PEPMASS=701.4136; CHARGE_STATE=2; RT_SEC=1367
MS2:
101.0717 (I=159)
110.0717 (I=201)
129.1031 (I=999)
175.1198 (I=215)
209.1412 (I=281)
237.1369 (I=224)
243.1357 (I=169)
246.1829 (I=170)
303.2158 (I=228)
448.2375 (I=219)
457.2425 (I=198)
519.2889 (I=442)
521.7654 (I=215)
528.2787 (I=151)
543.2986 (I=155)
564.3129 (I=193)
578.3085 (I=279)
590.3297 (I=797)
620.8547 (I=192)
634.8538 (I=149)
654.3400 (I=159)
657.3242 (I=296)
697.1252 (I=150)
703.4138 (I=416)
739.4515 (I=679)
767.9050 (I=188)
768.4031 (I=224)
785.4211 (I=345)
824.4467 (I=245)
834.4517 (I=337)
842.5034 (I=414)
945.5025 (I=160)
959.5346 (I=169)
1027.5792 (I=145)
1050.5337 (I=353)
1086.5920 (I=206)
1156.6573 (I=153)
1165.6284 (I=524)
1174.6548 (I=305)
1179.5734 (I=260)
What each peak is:
- y1-H2O, 129.1031
- y2, 246.1829
- b5-NH3, 543.2986
- y8, 842.5034
- y10, 1027.5792
- y11, 1174.6548
Rank 1: KVFANPIISADVK
Confidence: 0.90
Other contenders: n/a
Elemental formula: C65H108N16O18 | Mass error: +7.1 ppm | From protein: ATP synthase subunit delta (atpH, A0A4V0YR96) | Measured neutral mass: 1400.813 Da | Order not shown by the fragments: K1-V2, A4-N5, P6-D11, V12-K13

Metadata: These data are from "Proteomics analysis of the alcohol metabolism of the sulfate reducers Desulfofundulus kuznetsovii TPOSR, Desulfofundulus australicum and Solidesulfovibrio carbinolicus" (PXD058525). Sample details: material: cells; genotype: wild type; treatment: electron donor: ethanol; dose: 20 mM; medium: sulfate basal medium with cobalt and vitamin B12; time: mid-exponential phase. Proteolysis: trypsin. MS instrument: Orbitrap Exploris 480 | fragmentation: HCD.